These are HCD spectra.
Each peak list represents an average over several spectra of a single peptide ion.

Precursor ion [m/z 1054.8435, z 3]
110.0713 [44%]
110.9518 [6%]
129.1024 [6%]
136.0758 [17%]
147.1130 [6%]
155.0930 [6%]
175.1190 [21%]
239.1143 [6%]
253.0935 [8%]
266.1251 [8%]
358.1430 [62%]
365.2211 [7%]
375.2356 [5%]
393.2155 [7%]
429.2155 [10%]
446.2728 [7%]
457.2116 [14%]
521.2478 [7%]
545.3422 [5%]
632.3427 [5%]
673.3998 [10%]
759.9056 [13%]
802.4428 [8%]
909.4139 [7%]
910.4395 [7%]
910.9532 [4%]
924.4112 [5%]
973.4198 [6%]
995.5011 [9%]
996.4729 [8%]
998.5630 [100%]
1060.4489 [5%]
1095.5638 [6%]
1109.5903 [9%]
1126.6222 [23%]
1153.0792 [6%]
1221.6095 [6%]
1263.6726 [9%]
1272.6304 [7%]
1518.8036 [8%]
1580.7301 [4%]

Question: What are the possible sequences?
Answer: Q(-17.03)VM(+15.99)VYTHDSIGLGEDGPTHQPVEQVASLR 0.99

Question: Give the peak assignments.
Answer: 175.1190: y1, 375.2356: y3, 446.2728: y4, 545.3422: y5, 673.3998: y6, 802.4428: y7, 998.5630: y9, 1126.6222: y10, 1263.6726: y11, 632.3427: y11++, 1518.8036: y14, 759.9056: y14++, 995.5011: y19++, 1095.5638: y21++, 1153.0792: y22++, 1221.6095: y23++, 358.1430: b3, 457.2116: b4, 1060.4489: b9, 393.2155: y7-NH3++, 1109.5903: y10-NH3, 909.4139: b8-CH4SO, 1580.7301: b15-CH4SO, 429.2155: a4, 239.1143: int TH, 253.0935: int HD, 266.1251: int HQ, 110.0713: immonium H, 136.0758: immonium Y

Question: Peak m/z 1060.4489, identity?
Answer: Peak at m/z 1060.4489, assigned b9: the first 9 residues (QVMVYTHDS), charge 1+.

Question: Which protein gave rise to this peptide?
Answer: Transketolase 1 (tktA, P27302), residues 455 to 483.